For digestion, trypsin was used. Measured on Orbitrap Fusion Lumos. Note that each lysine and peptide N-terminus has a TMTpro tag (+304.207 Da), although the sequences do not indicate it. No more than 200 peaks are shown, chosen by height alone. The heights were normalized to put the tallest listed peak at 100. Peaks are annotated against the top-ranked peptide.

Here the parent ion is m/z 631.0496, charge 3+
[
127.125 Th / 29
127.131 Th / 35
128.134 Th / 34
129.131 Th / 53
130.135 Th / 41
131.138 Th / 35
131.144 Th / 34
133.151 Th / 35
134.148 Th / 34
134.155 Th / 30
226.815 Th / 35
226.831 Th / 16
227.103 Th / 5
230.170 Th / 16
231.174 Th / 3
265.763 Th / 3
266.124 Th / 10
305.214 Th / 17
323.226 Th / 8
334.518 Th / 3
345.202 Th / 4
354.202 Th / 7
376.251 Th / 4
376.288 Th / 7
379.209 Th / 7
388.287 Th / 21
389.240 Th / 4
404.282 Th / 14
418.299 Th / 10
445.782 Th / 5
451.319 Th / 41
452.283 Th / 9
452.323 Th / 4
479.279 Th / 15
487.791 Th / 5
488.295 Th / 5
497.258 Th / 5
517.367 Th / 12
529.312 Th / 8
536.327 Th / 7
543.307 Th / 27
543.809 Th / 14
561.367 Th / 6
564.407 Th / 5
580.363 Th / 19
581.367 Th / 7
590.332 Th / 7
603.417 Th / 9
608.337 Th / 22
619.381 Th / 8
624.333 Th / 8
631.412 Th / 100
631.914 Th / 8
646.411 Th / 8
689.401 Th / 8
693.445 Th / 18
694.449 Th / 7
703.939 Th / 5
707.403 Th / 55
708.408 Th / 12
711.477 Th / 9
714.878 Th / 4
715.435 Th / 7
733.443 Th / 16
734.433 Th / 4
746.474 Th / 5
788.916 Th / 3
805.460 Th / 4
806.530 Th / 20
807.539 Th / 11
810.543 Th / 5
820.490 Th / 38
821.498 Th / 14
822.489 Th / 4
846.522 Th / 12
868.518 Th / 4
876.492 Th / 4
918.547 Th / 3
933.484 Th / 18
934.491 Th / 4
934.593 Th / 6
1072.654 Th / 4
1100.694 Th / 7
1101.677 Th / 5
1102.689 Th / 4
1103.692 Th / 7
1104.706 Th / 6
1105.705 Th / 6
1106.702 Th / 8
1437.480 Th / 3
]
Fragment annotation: y1 = 451.319; y2 = 580.363; y3 = 693.445; y4 = 806.530; y5 = 934.593; y6++ = 536.327; b3 = 608.337; b4 = 707.403; b5 = 820.490; b6++ = 479.279; b7++ = 543.307; b3-H2O = 590.332; b4-H2O = 689.401; int(IHQ) = 379.209; tag ion = 305.214; tag reporter = 127.125; tag reporter = 127.131; tag reporter = 128.134; tag reporter = 129.131; tag reporter = 130.135; tag reporter = 131.138; tag reporter = 131.144; tag reporter = 133.151; tag reporter = 134.148; tag reporter = 134.155; y1 M+1 = 452.323; b7++ M+1 = 543.809; y2 M+1 = 581.367; y3 M+1 = 694.449; b4 M+1 = 708.408; y4 M+1 = 807.539; b5 M+1 = 821.498
Candidate peptides:
1) MATVIHQLIEK	tentative, 50%
2) MATVIHQLLEK	tentative, 50%
Leucine and isoleucine cannot be told apart here.
Observed mass: 1890.127 Da